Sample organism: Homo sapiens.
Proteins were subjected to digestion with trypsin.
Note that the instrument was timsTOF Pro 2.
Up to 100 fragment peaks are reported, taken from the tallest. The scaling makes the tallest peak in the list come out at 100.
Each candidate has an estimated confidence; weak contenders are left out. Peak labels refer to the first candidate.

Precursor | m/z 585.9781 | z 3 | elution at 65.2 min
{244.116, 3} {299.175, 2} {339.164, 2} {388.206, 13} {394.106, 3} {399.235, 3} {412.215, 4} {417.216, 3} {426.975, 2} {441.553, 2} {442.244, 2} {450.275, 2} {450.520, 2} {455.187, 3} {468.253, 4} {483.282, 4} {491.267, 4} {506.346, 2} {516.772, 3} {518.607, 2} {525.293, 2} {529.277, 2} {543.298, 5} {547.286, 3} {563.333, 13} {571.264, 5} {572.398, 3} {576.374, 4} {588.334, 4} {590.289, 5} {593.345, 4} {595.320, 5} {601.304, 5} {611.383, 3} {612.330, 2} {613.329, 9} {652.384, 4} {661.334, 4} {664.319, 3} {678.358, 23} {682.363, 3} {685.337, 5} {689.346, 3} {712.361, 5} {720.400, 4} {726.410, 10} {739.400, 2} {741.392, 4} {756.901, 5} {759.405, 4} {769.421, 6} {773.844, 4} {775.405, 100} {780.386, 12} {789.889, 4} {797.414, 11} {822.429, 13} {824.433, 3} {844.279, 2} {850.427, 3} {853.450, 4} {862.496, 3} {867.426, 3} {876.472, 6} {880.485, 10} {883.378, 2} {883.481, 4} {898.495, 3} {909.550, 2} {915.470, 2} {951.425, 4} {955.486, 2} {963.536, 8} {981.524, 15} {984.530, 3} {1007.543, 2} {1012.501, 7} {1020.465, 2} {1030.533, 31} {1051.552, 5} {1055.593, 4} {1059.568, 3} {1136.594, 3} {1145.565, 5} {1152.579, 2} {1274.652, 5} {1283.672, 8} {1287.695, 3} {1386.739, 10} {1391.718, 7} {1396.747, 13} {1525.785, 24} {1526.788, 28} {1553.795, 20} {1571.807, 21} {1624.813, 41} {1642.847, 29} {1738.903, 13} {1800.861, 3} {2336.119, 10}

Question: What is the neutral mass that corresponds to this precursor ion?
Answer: Using (m/z − 1.00728) × 3, the mass is 1754.912 Da.

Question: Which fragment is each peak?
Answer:
y6++	388.21
b5	483.28
b10++	491.27
y4	563.33
b6	611.38
b13++	661.33
y5	678.36
b7	726.41
y6	775.41
y7	876.47
b9	880.49
y8-H2O	915.47
b10-H2O	963.54
b10	981.52
y9-H2O	1012.50
y9	1030.53
y10	1145.57
y12	1386.74
y14-H2O	1553.80
y14	1571.81
y15-H2O	1624.81
y15	1642.85

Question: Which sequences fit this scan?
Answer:
1. IAGQLKDPGTPDQFLR: secure

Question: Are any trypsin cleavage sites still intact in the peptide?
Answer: It contains 1, located after K6.

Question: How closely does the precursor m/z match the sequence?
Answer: A theoretical m/z of 585.9845 puts the error at -10.8 ppm.

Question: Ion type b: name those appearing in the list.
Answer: b5, b6, b7, b9, b10 and b13.

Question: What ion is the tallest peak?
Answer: The signal at m/z 775.405 corresponds to y6, namely the last 6 residues (PDQFLR), charge 1+.